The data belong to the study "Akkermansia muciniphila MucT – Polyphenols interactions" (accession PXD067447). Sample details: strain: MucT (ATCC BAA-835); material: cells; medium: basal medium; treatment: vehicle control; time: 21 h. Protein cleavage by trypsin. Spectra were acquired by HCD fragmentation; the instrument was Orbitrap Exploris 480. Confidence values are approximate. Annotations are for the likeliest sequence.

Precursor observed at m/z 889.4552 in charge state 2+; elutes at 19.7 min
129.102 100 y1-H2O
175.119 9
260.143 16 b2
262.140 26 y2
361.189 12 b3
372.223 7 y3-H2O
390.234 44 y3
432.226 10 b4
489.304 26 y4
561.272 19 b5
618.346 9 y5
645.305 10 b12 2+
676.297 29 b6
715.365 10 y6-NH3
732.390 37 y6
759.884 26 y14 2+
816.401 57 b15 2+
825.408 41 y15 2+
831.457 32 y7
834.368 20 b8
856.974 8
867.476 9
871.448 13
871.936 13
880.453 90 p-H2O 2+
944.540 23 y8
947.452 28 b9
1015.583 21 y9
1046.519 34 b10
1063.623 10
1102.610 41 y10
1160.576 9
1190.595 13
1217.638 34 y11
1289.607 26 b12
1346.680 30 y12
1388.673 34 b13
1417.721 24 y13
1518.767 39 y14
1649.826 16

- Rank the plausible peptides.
  KMTAEDSALVNEVKDK - 99%

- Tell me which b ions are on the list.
  b2, b3, b4, b5, b6, b8, b9, b10, b12, b13 and b15.

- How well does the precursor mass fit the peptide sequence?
  The expected m/z is 889.4537, making the error +1.7 ppm.

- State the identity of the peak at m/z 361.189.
  m/z 361.189 is labelled b3, which refers to the first 3 residues (KMT), charge 1+.